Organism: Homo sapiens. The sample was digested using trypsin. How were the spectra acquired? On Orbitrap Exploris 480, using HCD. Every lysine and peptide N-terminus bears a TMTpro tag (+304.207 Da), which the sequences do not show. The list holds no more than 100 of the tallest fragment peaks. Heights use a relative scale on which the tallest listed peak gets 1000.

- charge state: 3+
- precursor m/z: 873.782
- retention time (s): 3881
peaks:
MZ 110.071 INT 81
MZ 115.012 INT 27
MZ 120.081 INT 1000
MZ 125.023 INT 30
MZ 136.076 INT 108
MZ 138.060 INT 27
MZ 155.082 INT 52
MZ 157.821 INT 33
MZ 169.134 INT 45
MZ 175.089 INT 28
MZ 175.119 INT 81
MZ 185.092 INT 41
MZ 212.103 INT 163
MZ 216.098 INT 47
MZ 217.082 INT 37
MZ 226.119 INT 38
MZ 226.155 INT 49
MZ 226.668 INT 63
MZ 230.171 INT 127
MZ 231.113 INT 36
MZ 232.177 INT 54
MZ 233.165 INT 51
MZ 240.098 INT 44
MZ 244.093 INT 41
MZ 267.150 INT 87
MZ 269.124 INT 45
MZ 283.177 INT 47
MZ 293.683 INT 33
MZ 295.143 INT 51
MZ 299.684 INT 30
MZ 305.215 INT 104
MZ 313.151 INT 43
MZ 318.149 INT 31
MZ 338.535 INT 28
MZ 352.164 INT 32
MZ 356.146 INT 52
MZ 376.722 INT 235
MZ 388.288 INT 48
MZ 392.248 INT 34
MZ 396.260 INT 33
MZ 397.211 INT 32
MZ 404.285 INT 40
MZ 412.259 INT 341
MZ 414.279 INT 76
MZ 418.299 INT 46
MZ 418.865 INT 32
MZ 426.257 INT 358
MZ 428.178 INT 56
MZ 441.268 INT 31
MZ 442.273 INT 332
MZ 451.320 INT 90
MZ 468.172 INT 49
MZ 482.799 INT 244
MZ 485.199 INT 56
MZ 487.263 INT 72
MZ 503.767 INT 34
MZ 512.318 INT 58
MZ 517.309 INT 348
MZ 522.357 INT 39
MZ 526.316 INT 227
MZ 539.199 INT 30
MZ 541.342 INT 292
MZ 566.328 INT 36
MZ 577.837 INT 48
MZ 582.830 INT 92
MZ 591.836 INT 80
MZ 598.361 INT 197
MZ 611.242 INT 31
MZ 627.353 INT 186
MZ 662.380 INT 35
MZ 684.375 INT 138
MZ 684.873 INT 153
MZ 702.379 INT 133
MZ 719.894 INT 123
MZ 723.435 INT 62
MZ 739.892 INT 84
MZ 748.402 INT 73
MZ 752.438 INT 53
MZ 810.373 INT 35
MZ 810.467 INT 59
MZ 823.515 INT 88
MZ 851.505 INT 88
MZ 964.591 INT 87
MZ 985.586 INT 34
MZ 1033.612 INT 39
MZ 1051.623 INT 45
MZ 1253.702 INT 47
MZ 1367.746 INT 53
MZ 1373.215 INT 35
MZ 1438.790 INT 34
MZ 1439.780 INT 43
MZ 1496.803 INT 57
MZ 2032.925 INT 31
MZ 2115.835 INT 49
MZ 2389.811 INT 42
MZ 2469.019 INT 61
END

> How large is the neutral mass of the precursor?
2618.324 Da, obtained as 3 × (m/z − 1.00728).

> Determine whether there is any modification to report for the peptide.
No, there is none to report.

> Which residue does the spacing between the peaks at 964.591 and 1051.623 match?
Between the peaks lies a gap of 87.032, matching serine (S), for which the residue mass is 87.032.

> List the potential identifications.
HVGPGVLSMANAGPNTNGSQFFI
Probability: 0.99
Alternatives: none in contention

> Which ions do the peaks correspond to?
imm(H) (110.07), imm(F) (120.08), GP internal (155.08), PN internal (212.10), NT internal (216.10), AGP internal (226.12), FF-CO internal (267.15), GPN internal (269.12), FF internal (295.14), b3++ (299.68), whole tag (305.22), PNT internal (313.15), b5++ (376.72), a1 (414.28), b6++ (426.26), b1 (442.27), b7++ (482.80), b8-H2O++ (517.31), b8++ (526.32), b2 (541.34), b9-H2O++ (582.83), b9++ (591.84), b3 (598.36), b10++ (627.35), b11++ (684.38), b11++ M+1 (684.87), b12++ (719.89), b13-NH3++ (739.89), b13++ (748.40), b5 (752.44), a6 (823.52), b6 (851.51), b7 (964.59), b8-H2O (1033.61), b8 (1051.62), b10 (1253.70), b11 (1367.75), b12 (1438.79)

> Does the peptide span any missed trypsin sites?
Missed sites: 0.

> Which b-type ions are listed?
b1, b2, b3, b5, b6, b7, b8, b9, b10, b11, b12 and b13.